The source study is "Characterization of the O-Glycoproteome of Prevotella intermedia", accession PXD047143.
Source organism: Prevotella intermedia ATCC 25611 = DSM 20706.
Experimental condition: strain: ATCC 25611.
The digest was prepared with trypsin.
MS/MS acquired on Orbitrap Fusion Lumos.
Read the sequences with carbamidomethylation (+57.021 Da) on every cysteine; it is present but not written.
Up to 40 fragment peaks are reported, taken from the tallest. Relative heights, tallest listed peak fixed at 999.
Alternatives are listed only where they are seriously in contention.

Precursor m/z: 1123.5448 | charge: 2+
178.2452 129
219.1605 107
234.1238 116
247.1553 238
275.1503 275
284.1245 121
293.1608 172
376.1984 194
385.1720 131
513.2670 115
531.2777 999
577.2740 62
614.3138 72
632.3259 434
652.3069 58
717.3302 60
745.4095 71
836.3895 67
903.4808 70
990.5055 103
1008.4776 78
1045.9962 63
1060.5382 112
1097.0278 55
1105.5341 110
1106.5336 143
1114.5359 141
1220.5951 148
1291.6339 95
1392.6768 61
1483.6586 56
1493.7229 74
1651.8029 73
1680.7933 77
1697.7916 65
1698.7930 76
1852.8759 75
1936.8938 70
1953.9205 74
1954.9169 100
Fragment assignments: 531.2777 y(5), 632.3259 y(6), 745.4095 y(7), 903.4808 y(9), 990.5055 y(10), 1220.5951 y(12), 1291.6339 y(13), 1392.6768 y(14), 1493.7229 y(15), 1651.8029 y(17), 1852.8759 y(19), 1953.9205 y(20), 1045.9962 y(21)²⁺, 293.1608 b(2), 652.3069 b(6), 513.2670 y(5)-H2O, 614.3138 y(6)-H2O, 1936.8938 y(20)-NH3, 275.1503 b(2)-H2O, 376.1984 b(3)-H2O, 577.2740 b(5)-H2O, 836.3895 b(8)-H2O, 1008.4776 b(10)-H2O, 1483.6586 b(15)-H2O, 1697.7916 b(17)-H2O, 1698.7930 b(17)-NH3, 1114.5359 parent-H2O²⁺, 284.1245 int(PGE), 385.1720 int(TPGE), 1954.9169 y(20) iso1
Candidate sequences: {"(+42.01)-LHTSNGTTTATESGTITPGETK": "good, 85%"}
Modifications: acetylation on the N-terminus | Chemical formula: C92H152N26O39 | Theoretical neutral mass: 2245.0710 Da | Error: +1.8 ppm | Bond coverage: 14 of 21 | Precursor neutral mass: 2245.075 Da | Order taken from the database: S4-N5, T11-E12, G14-T15, P18-K22